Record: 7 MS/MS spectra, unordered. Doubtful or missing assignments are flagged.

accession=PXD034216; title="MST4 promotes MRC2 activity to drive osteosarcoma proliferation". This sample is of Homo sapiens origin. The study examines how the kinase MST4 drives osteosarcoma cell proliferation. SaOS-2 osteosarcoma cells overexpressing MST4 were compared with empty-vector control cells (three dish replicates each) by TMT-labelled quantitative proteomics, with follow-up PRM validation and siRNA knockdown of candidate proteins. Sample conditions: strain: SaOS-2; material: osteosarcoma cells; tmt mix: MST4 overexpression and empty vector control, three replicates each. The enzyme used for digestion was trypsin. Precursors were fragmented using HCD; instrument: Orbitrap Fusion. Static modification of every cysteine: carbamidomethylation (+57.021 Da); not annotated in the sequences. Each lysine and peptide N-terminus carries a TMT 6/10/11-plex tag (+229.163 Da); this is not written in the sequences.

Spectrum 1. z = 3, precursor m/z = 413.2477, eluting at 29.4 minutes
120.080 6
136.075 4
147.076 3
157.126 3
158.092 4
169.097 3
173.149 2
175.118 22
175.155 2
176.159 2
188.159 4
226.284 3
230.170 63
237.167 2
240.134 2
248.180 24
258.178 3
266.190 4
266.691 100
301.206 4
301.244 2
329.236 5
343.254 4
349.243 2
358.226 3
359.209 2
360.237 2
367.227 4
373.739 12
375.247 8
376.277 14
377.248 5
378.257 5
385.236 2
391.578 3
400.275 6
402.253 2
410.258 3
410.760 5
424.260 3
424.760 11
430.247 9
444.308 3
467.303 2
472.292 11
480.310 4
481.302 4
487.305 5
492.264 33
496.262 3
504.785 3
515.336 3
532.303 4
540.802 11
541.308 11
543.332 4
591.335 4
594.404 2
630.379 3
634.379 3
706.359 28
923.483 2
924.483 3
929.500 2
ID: no peptide assigned

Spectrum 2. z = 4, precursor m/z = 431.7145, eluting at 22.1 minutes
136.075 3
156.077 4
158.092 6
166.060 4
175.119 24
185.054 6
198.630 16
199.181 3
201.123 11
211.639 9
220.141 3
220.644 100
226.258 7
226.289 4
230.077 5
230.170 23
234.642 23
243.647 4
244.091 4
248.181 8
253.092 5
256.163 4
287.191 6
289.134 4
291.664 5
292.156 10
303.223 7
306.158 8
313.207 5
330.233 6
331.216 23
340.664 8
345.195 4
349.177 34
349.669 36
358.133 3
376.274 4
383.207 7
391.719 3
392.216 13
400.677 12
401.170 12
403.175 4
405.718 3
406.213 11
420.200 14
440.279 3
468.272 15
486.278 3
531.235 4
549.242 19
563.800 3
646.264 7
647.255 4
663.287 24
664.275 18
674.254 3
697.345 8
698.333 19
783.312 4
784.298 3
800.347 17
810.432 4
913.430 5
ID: no confident match

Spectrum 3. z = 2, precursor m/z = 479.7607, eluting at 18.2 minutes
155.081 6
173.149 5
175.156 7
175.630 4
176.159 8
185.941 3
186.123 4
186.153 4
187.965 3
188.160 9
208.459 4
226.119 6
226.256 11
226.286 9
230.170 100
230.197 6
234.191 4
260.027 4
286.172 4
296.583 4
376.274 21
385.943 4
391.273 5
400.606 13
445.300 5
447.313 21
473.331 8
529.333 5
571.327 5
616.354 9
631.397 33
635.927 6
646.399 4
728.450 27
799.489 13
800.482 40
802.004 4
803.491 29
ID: unidentified

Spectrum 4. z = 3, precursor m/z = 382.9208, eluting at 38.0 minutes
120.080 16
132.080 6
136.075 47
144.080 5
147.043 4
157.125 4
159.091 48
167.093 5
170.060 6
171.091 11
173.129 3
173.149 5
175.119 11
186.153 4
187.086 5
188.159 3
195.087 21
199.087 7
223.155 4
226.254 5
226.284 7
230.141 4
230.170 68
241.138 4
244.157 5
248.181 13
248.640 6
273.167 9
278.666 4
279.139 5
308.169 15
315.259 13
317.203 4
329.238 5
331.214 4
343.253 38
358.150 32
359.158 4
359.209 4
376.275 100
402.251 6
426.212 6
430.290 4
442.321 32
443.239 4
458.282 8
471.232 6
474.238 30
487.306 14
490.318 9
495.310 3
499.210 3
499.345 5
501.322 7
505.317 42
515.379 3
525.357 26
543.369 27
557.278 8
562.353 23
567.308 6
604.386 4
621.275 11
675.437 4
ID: no confident match

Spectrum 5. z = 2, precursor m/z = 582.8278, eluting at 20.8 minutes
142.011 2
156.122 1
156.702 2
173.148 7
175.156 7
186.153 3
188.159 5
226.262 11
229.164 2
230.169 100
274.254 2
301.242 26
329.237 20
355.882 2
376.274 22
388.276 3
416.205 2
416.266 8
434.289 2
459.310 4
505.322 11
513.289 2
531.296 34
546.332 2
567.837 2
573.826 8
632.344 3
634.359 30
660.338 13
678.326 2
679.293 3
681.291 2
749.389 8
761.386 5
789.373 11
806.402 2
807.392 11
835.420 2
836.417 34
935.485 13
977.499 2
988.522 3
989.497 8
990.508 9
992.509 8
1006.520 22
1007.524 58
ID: no confident match

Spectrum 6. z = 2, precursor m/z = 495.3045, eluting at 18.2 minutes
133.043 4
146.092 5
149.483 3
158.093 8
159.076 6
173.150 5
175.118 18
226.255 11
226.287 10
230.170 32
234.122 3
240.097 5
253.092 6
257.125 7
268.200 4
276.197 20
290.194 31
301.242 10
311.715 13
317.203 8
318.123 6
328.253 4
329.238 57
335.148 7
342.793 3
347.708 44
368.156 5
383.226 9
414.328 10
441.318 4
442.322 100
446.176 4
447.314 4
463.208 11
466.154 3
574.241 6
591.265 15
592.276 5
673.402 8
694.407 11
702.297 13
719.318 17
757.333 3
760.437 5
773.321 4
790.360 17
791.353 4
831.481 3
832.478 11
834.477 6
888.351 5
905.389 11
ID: none found

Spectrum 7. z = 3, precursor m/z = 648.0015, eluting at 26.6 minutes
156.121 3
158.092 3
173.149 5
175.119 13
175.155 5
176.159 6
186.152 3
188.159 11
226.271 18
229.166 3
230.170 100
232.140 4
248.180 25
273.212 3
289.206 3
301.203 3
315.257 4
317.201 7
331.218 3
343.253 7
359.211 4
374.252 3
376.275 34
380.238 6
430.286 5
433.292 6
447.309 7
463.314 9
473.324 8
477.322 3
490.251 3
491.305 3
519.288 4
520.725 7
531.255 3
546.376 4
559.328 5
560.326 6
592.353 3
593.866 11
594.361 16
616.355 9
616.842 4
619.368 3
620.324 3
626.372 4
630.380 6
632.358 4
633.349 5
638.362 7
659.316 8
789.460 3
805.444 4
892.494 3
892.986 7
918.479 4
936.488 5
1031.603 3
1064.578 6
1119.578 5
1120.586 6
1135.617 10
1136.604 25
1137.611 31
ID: not identified